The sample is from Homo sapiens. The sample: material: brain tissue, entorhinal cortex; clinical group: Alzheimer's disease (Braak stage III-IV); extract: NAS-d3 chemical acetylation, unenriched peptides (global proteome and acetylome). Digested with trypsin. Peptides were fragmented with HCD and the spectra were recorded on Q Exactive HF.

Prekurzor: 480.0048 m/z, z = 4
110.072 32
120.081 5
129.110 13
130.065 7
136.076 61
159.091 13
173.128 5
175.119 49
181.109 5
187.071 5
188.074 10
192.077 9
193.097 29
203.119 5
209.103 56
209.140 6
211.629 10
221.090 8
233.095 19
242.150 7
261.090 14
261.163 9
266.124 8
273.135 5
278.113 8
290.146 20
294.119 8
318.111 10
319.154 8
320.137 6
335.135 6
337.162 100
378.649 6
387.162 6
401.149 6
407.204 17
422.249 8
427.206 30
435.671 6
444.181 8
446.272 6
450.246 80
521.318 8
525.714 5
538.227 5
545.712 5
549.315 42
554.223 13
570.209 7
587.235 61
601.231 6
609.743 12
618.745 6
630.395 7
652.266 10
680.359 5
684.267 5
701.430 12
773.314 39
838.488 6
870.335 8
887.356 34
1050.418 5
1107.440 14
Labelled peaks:
y1 +R: 175.119
y4 +SAL: 446.272
y6 +AL: 630.395
y7 +A: 701.430
y8 +H: 838.488
b5: 538.227
b6 +N: 652.266
a2: 209.140
immonium H: 110.072
Sequence: HVEDGNVTVQHAALSALR - 90%
Modified residues: none | Molecular formula: C81H133N27O27 | Monoisotopic mass: 1915.9864 Da | Mass error: +1.9 ppm | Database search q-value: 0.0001 | From protein: Rap1 GTPase-GDP dissociation stimulator 1 (RAP1GDS1, P52306) | Protein positions: 369-386 | Organism: Homo sapiens
Probably co-isolated: AHQLVMEGYNWC(cam)HDR (4+), giving b2 209.103, y2 290.146, b3 337.162, y3 427.206, b4 450.246, b5 549.315, y4 587.235, b6 680.359, y5 773.314, y6 887.356, y7 1050.418, y8 1107.440